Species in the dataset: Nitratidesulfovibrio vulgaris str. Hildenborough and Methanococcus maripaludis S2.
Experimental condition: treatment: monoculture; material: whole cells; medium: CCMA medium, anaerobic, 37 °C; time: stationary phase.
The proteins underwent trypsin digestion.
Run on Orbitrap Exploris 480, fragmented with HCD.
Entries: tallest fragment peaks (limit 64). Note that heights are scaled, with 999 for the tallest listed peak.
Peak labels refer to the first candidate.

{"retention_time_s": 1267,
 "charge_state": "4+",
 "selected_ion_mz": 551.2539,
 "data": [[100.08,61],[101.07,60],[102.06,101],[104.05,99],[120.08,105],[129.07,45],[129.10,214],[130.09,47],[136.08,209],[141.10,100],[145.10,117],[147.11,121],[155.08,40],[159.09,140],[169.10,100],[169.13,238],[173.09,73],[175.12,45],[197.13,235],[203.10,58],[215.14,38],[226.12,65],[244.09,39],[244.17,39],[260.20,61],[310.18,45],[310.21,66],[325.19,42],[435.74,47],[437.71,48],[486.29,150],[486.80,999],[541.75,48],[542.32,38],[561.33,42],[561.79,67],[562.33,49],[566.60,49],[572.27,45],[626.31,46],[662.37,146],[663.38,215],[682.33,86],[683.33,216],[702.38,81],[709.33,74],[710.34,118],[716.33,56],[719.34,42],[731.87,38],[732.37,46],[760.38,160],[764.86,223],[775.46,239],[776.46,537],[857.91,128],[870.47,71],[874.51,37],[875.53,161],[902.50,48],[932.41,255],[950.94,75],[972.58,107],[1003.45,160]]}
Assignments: 147.11: y1 +K, 310.18: y2 +Y, 561.79: y9(2+), 626.31: y10(2+) +E, 683.33: y11(2+) +N, 764.86: y12(2+) +Y, 857.91: y13(2+) +W, 572.27: y13(3+), 950.94: y15(2+) +GE, 173.09: b2 +AT, 129.10: y1-H2O, 130.09: y1-NH3, 155.08: b2-H2O, 145.10: a2, 102.06: E immonium, 136.08: Y immonium, 159.09: W immonium
Rank 1: ATEGEWYNEAHRGEVYYK
How sure: almost certain
Alternative assignments: none
Formula: C99H136N26O32; Calculated mass: 2200.9814 Da; Mass error: +2.3 ppm; Intensity explained: 25%; Bond coverage: 9 of 17; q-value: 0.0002; Protein: Energy conserving hydrogenase A large subunit (ehaO, Q6LX90); Protein positions: 287-304; Neutral mass: 2200.986 Da